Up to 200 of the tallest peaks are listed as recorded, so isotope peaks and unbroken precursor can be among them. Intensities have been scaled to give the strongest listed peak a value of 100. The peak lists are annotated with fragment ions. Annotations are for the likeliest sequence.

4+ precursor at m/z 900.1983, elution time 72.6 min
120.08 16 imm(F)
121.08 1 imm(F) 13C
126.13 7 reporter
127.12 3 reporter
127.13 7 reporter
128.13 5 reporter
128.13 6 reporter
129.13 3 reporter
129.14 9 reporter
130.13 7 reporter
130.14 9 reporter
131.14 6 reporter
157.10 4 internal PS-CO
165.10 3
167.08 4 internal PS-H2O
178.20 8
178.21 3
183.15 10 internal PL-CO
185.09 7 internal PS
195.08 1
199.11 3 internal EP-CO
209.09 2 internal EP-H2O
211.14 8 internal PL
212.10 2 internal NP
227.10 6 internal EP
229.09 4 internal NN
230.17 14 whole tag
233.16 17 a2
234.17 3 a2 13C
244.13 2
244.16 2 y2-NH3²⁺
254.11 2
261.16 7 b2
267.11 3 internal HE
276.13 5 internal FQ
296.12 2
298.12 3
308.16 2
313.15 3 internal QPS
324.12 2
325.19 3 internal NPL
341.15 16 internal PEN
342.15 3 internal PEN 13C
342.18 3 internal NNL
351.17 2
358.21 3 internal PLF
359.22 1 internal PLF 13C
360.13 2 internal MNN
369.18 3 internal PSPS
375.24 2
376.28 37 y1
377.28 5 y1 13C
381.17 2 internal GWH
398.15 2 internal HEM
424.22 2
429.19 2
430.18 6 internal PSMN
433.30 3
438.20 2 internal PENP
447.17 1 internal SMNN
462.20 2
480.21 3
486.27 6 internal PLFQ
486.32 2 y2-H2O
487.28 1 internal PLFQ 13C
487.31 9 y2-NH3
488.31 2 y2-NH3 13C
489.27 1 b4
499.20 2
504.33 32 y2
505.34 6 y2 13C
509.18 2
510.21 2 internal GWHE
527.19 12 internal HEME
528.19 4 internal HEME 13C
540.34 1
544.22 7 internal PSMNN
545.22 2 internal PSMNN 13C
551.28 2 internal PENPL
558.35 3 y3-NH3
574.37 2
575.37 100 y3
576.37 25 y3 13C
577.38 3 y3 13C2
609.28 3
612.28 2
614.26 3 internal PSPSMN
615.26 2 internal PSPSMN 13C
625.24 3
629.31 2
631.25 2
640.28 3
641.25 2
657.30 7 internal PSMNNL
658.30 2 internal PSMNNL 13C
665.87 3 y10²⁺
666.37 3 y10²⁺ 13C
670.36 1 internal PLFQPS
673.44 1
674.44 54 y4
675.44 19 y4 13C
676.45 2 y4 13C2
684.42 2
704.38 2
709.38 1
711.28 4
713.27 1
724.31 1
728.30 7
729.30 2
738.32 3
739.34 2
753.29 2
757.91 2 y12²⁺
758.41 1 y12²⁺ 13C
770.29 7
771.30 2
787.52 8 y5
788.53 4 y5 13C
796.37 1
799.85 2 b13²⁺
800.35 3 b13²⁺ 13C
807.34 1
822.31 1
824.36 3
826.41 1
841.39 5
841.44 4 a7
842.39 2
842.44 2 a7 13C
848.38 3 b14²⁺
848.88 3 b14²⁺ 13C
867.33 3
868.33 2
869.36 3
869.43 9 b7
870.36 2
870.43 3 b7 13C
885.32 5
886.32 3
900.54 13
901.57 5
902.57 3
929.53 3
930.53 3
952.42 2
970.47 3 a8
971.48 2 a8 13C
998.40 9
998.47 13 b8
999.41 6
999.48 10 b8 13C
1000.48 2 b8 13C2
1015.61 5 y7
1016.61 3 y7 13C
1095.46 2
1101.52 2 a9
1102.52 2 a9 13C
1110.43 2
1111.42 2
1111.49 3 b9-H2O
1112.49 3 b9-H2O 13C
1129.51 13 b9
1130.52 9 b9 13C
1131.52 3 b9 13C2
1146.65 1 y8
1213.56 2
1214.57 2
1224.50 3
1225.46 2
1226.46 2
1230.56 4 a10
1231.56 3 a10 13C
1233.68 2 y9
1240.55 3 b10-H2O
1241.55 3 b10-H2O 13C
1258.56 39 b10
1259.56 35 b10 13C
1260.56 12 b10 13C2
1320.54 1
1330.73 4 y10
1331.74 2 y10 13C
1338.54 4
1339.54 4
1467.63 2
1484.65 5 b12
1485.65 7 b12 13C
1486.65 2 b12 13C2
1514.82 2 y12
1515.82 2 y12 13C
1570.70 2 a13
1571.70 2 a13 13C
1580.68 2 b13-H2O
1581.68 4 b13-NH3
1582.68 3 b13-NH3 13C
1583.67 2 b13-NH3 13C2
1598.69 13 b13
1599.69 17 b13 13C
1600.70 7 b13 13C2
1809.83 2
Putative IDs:
1. FILDGWHEMEPENPLFQPSPSMNNLVAQK(+229.16) (prob. 0.99)
Modified residues: a TMT 6/10/11-plex tag on K29 | Matched intensity: 81% | Bond coverage: 19 of 28 | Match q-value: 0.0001 | Taxon: Mus musculus | Observed mass: 3596.764 Da | Residues whose order the peaks leave open: F1-I2, L3-D4, G5-H7, P11-E12, L15-Q17, P18-S19

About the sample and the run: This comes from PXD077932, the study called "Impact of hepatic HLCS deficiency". In terms of species, the sample is from Mus musculus. Conditions of this sample: run type: fraction series; material: liver; genotype: Hlcs floxed; time: 24 h fasted; tmt mix: eGFP-injected control and iCre-injected Hlcs liver knockout; fraction: 6. Digestion protease: trypsin. These are HCD spectra acquired on Orbitrap Fusion Lumos.